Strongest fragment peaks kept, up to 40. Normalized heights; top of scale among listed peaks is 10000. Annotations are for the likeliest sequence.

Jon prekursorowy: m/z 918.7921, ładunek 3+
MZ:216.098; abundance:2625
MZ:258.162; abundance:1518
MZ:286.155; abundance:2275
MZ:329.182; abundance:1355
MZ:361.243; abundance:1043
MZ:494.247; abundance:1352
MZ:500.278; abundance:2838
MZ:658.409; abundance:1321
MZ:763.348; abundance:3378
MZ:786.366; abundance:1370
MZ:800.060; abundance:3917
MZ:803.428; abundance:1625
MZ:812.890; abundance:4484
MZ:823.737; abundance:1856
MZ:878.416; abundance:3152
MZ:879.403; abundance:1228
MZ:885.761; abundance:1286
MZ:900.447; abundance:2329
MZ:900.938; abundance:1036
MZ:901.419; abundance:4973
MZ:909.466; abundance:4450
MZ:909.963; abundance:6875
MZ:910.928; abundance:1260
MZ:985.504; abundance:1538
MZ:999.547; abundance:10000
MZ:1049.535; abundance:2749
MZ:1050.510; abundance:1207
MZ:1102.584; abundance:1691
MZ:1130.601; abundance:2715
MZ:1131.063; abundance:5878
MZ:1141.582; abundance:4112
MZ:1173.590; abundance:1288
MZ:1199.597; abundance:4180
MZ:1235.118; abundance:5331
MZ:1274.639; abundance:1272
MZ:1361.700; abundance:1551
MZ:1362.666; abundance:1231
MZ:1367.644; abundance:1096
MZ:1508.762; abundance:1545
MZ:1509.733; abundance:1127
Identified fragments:
803.43,y6
999.55,y8 +PV
500.28,y8++
1130.60,y9 +M
1049.54,y17++
1131.06,y18++ +Y
1199.60,y19++ +H
800.06,y19+++
1235.12,y20++ +A
286.16,b2 +VW
494.25,b4 +AH
786.37,b6 +YE
763.35,b12++
812.89,b13++ +V
878.42,b14++ +M
258.16,a2
Proposed peptide: VWAHYEERPVEEVMPVLEEKER
Conf.: fairly high
Other candidates: -
Elemental formula: C123H188N32O38S; Theoretical neutral mass: 2753.3483 Da; Error: +2.2 ppm; Intensity explained: 54%; Bonds covered: 9 of 21; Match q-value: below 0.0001; Species: Mus musculus; Residues whose order the peaks leave open: V1-W2, E7-E12, P15-V16, L17-R22

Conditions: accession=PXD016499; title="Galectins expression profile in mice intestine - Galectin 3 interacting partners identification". Origin (species): Mus musculus. Sample details: strain: C57BL/6; material: jejunum enterocytes. The protein sample was treated with trypsin for digestion. Fragmentation was carried out by HCD.